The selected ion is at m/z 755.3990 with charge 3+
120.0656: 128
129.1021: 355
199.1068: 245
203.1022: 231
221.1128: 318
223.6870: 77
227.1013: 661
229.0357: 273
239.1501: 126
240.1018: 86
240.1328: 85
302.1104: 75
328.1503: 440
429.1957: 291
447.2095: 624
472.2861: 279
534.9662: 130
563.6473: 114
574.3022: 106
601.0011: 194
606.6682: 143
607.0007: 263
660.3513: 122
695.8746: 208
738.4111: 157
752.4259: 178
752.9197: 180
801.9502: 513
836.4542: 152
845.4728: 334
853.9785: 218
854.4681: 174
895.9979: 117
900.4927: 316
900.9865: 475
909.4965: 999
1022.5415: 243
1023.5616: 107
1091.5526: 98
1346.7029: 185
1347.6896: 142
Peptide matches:
#1 KQSKPGEDLKHAALVSQPETT [high]
Molecular formula: C97H162N28O34; Calculated monoisotopic mass: 2263.1808 Da; Explained intensity: 69%; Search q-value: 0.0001; Residues whose order the peaks leave open: K1-K4, P5-A12, P18-E19
Annotated peaks:
120.0656 y1
221.1128 y2
447.2095 y4
472.2861 b4
660.3513 b12++
695.8746 b13++
752.4259 b14++
801.9502 b15++
845.4728 b16++
909.4965 b17++
1022.5415 b19++
203.1022 y2-H2O
429.1957 y4-H2O
239.1501 b2-H2O
240.1328 b2-NH3
836.4542 b16-H2O++
900.4927 b17-H2O++
900.9865 b17-NH3++
199.1068 int PE-CO
227.1013 int PE
328.1503 int PET

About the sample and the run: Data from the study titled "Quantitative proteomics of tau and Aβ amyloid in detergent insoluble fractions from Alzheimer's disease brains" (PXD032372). The biological source of the sample is Homo sapiens. Sample details: material: frontal cortex; clinical group: Alzheimer's disease. Digestion: Lys-N. Peptides were fragmented with HCD and the spectra were recorded on Orbitrap Eclipse.